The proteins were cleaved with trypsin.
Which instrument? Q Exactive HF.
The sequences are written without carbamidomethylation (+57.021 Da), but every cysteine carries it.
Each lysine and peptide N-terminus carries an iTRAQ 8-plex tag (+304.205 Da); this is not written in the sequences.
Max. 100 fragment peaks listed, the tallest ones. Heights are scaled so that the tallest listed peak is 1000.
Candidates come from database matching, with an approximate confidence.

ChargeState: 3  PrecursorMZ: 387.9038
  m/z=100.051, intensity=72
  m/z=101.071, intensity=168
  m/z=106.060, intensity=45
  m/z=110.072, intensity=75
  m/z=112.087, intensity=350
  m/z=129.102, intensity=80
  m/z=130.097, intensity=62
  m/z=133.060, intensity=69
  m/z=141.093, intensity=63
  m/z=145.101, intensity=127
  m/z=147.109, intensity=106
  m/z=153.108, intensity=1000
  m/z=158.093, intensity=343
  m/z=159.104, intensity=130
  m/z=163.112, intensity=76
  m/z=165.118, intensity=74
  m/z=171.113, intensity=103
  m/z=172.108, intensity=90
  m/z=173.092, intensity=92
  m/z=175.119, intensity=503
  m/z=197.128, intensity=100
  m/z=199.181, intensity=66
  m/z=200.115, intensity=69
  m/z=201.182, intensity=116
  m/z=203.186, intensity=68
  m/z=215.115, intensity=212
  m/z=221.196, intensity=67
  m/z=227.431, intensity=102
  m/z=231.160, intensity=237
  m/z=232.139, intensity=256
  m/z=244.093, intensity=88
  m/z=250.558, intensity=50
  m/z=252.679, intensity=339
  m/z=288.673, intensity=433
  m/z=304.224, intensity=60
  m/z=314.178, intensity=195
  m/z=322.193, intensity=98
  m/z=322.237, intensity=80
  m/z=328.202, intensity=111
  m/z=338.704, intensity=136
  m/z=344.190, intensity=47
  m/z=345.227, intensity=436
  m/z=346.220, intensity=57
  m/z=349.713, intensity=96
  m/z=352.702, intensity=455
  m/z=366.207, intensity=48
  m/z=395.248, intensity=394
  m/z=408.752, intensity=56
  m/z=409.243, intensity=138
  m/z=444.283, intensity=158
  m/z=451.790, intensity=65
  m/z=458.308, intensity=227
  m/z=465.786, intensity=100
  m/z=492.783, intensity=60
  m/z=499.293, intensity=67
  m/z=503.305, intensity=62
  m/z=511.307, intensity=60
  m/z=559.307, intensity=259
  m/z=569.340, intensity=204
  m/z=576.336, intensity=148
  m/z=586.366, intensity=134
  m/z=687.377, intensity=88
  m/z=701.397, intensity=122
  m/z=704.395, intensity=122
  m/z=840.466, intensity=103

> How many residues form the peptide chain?
Residues: 7.

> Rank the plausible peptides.
RDQILGR (confidence 0.99)

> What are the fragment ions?
mz,ion
101.071,imm(Q)
112.087,imm(R-NH3)
158.093,y1-NH3+
171.113,internal LG
175.119,y1+
215.115,y2-NH3+
231.160,b1++
232.139,y2+
244.093,internal DQ
288.673,b2++
328.202,y3-NH3+
344.190,b3-NH3++
345.227,y3+
352.702,b3++
409.243,b4++
458.308,y4+
465.786,b5++
559.307,b2-NH3+
569.340,y5-NH3+
576.336,b2+
586.366,y5+
687.377,b3-NH3+
701.397,y6+
704.395,b3+

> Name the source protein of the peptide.
E3 ubiquitin-protein ligase RNF135 (A0A8C2RCL8), residues 334 to 340; number of other genes with the same peptide: 1.

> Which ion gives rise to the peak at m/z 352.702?
m/z 352.702 represents b3++, namely the first 3 residues (RDQ), charge 2+.